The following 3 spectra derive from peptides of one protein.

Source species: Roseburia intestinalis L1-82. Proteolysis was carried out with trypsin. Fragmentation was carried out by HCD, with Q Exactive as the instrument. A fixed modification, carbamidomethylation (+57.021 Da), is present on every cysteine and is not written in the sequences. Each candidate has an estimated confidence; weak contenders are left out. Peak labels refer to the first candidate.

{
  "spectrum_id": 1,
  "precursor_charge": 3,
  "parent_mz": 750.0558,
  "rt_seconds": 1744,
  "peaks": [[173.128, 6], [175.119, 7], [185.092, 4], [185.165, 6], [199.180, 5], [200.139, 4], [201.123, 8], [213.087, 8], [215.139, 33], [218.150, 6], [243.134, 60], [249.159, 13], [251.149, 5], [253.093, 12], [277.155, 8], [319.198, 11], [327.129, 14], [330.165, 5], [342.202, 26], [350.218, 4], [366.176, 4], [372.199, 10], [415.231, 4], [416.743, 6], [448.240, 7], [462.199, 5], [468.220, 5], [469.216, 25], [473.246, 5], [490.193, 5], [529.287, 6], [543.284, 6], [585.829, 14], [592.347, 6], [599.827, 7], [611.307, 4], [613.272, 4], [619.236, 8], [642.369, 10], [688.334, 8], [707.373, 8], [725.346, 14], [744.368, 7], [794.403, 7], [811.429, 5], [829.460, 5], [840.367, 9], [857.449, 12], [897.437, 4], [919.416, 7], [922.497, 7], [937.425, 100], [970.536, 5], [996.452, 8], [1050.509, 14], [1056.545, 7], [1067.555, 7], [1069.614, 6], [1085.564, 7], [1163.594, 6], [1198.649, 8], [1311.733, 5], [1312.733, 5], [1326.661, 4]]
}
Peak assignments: y2 +AK at 218.15 | y3 +T at 319.20 | y4 +E at 448.24 | y5 +Y at 611.31 | y6 +N at 725.35 | y7 +D at 840.37 | y8 +P at 937.43 | y8^2 at 469.22 | y9 +L at 1050.51 | y10 +L at 1163.59 | y11 +Y at 1326.66 | y15^2 at 897.44 | b2 +IE at 243.13 | b3 +V at 342.20 | b5 +IH at 592.35 | b6 +D at 707.37 | b7 +S at 794.40 | b8 +K at 922.50 | b9 +Y at 1085.56 | b9^2 at 543.28 | b10 +L at 1198.65 | b10^2 at 599.83 | b11 +L at 1311.73 | y2-H2O at 200.14 | y2-NH3 at 201.12 | y8-H2O at 919.42 | b9-H2O at 1067.56 | a2 at 215.14 | internal PD-CO at 185.09 | internal PD at 213.09 | internal YL-CO at 249.16 | internal IH at 251.15 | internal HD at 253.09 | internal YL at 277.16 | internal PDN at 327.13 | internal VIH at 350.22 | internal IHD at 366.18 | internal HDSK at 468.22 | internal PDNY at 490.19 | internal PDNYE at 619.24 | b11 isotope at 1312.73
Plausible peptides:
#1 IEVIHDSKYLLPDNYETAK, probability 99%

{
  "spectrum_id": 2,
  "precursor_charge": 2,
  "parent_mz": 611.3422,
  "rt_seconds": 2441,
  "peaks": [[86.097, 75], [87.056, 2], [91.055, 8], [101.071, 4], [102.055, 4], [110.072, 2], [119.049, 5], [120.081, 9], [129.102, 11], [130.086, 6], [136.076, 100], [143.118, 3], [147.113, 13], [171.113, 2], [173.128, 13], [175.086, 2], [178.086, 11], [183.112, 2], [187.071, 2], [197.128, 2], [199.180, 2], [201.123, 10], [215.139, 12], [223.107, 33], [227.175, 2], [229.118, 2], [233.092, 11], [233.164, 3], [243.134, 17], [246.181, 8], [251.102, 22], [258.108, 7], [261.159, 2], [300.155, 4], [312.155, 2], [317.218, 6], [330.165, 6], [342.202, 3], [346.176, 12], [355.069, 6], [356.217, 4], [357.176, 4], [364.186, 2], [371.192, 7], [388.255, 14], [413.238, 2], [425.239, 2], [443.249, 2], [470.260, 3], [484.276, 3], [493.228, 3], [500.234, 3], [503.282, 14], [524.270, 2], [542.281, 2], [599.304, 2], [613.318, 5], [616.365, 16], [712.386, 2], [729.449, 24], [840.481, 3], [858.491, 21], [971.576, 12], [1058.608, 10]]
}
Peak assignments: y1 +K at 147.11 | y2 +V at 246.18 | y3 +A at 317.22 | y4 +A at 388.26 | y5 +D at 503.28 | y6 +I at 616.37 | y7 +L at 729.45 | y8 +E at 858.49 | y9 +L at 971.58 | y10 +S at 1058.61 | b2 +YS at 251.10 | b3 +L at 364.19 | b4 +E at 493.23 | y1-H2O at 129.10 | y1-NH3 at 130.09 | y8-H2O at 840.48 | b2-H2O at 233.09 | b3-H2O at 346.18 | a2 at 223.11 | internal AV-CO at 143.12 | internal AV at 171.11 | internal SL-CO at 173.13 | internal SL-H2O at 183.11 | internal DA at 187.07 | internal LI-CO at 199.18 | internal SL at 201.12 | internal LE-CO at 215.14 | internal LI at 227.18 | internal ID at 229.12 | internal LE at 243.13 | internal DAA at 258.11 | internal IDA at 300.16 | internal SLE-H2O at 312.16 | internal SLE at 330.17 | internal LID at 342.20 | internal LEL at 356.22 | internal DAAV at 357.18 | internal IDAA at 371.19 | internal LIDA at 413.24 | internal SLEL at 443.25 | imm. L/I at 86.10 | imm. E at 102.06 | imm. Y at 136.08
Plausible peptides:
#1 YSLELIDAAVK, probability 99%

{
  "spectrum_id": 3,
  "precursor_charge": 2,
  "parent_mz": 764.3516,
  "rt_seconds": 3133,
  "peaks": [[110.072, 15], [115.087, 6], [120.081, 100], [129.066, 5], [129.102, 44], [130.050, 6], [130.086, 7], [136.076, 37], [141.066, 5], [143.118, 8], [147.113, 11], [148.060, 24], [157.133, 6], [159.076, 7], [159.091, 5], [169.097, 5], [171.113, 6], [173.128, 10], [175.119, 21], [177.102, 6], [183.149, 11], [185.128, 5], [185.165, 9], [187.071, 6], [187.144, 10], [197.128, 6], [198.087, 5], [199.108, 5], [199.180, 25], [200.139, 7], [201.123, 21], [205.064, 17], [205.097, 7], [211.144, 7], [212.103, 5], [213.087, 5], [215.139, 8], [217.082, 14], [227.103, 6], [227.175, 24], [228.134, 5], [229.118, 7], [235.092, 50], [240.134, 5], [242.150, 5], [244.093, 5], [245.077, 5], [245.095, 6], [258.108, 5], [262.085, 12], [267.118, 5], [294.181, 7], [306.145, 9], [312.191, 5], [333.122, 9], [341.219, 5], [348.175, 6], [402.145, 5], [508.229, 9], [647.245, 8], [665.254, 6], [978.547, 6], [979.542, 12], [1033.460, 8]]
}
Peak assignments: y1 +E at 148.06 | y2 +S at 235.09 | y3 +L at 348.18 | b2 +M[Oxidation]G at 205.06 | b3 +G at 262.09 | b4 +A at 333.12 | b8 at 665.25 | b12 at 1033.46 | y1-H2O at 130.05 | y2-H2O at 217.08 | b2-CH4SO at 141.07 | b3-CH4SO at 198.09 | b5-H2O at 402.15 | b8-H2O at 647.25 | internal PLT-H2O at 294.18 | internal TGF at 306.15 | internal PLT at 312.19 | imm. F at 120.08
Plausible peptides:
#1 M[Oxidation]GGASASSPLTGFLSE, probability 99%

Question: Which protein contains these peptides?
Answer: thiazole synthase (thiG, C7GCF1).

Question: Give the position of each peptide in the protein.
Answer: YSLELIDAAVK (27-37), IEVIHDSKYLLPDNYETAK (100-118), MGGASASSPLTGFLSE (244-259).

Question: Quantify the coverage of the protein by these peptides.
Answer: Coverage 18% (46/259 residues).